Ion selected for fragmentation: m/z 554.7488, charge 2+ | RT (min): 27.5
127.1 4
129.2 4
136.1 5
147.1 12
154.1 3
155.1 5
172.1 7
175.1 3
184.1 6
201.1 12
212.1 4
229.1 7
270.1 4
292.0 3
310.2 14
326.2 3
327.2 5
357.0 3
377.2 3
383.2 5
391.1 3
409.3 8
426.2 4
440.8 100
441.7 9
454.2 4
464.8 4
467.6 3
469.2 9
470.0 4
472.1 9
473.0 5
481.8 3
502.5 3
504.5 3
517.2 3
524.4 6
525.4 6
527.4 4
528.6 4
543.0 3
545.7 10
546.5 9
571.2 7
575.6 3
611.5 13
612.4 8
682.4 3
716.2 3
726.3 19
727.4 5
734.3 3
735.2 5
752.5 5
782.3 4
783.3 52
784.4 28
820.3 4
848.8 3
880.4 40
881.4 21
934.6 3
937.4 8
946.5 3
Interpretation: GGGGPGDSDVYK
Estimated confidence: very strong
Mods: none
Molecular formula: C46H69N13O19
Monoisotopic mass: 1107.4833 Da
Matched intensity: 69%
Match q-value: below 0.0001
Precursor neutral mass: 1107.483 Da
Assigned peaks: y1-H2O 129.2; imm Y 136.1; y1 147.1; b3-H2O 154.1; b3 172.1; a4 201.1; b4 229.1; y2 310.2; b5 326.2; b6 383.2; y3 409.3; y8++ 440.8; y9++ 469.2; y4 524.4; p-H2O++ 545.7; y5 611.5; y6 726.3; y6 13C 727.4; y7 783.3; y7 13C 784.4; y8 880.4; y8 13C 881.4; y9 937.4

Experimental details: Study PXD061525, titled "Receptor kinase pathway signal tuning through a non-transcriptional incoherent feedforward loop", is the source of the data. Source organism: Arabidopsis thaliana. Recorded for this sample: treatment: CLE45 peptide; material: roots; dose: 20 nM; time: 3 h treatment; extract: anti-GFP immunoprecipitate, gel lane 15-250 kDa. Peptides were generated by digestion with trypsin. The instrument was Orbitrap Fusion. Low-resolution MS/MS; allow 0.5 m/z on fragment masses.